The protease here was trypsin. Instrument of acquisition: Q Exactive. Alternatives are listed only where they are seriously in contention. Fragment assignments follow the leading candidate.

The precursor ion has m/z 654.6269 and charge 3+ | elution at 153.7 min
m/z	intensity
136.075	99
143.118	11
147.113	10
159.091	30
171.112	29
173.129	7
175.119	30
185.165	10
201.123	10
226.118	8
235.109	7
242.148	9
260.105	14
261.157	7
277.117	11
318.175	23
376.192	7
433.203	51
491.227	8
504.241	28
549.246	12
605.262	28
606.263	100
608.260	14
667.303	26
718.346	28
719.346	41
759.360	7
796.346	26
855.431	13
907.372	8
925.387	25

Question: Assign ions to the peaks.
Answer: 147.113 (y1); 261.157 (y2); 318.175 (y3); 433.203 (y4); 504.241 (y5); 667.303 (y6); 796.346 (y7); 925.387 (y8); 260.105 (b2); 759.360 (b7); 907.372 (y8-H2O); 143.118 (internal AV-CO); 171.112 (internal AV); 173.129 (internal SI-CO); 201.123 (internal SI); 235.109 (internal YA); 277.117 (internal FE); 136.075 (Y immonium)

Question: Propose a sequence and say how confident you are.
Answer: MQSIAVEMFEEYAN[Deamidated]GNK (0.98)